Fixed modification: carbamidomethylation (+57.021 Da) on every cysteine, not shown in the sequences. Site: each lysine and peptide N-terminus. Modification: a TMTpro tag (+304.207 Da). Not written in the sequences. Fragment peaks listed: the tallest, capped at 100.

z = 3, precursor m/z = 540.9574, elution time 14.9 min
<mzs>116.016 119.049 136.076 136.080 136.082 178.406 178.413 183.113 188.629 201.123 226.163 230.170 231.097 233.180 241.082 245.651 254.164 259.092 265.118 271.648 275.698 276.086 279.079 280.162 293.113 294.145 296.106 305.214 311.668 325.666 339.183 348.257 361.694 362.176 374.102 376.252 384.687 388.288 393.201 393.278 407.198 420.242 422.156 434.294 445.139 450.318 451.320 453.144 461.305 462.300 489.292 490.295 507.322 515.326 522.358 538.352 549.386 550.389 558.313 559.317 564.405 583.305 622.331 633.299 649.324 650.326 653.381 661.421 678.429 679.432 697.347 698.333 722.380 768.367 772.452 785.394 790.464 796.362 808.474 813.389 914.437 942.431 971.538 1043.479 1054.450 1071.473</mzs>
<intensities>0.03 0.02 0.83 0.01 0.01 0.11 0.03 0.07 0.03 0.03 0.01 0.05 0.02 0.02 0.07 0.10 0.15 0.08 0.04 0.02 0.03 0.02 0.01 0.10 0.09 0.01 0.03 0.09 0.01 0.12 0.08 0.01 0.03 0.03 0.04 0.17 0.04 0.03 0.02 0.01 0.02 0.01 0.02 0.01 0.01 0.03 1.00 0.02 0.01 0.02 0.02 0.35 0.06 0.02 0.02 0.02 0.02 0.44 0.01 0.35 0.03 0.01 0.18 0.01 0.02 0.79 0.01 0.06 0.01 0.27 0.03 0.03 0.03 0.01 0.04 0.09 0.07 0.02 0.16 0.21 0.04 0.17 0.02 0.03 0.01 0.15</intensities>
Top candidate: ANCYEEVK (prob. 0.99)
Modified residues: only the fixed ones; Elemental formula: C58[13C]14H115N13[15N]4O22S; Bond coverage: 7 of 7; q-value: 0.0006; From protein: Cofilin-1 (CFL1, P23528); Position in protein: 137-144; Cleavage: one end was not made by the enzyme
Interpreted peaks:
- Imm-Y, 136.076
- y1++, 226.163
- int(EE-CO), 231.097
- int(EE-H2O), 241.082
- int(EE), 259.092
- int(YE-CO), 265.118
- y2++, 275.698
- int(YE), 293.113
- whole tag, 305.214
- a1+, 348.257
- b1+, 376.252
- int(YEE), 422.156
- y1-NH3+, 434.294
- y1+, 451.320
- int(CYE), 453.144
- a2+, 462.300
- b2+, 490.295
- y2+, 550.389
- a3+, 622.331
- b3-NH3+, 633.299
- b3+, 650.326
- y3-H2O+, 661.421
- y3+, 679.432
- a4+, 785.394
- y4-H2O+, 790.464
- b4-NH3+, 796.362
- y4+, 808.474
- b4+, 813.389
- a5+, 914.437
- b5+, 942.431
- y5+, 971.538
- a6+, 1043.479
- b6-NH3+, 1054.450
- b6+, 1071.473

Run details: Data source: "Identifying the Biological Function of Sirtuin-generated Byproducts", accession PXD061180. Sample: Homo sapiens. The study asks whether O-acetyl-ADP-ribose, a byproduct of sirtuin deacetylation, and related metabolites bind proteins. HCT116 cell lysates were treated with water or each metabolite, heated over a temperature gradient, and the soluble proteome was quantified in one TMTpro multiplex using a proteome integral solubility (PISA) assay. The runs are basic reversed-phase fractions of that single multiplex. Sample conditions: strain: HCT116; material: cell lysate; extract: soluble fraction after 48-58 °C heat gradient; multiplexed treatments: water control, O-acetyl-ADP-ribose, ADP-ribose, nicotinamide, NAD, AMP (1 mM each). Proteolysis: trypsin. Instrument: Orbitrap Fusion Lumos, HCD.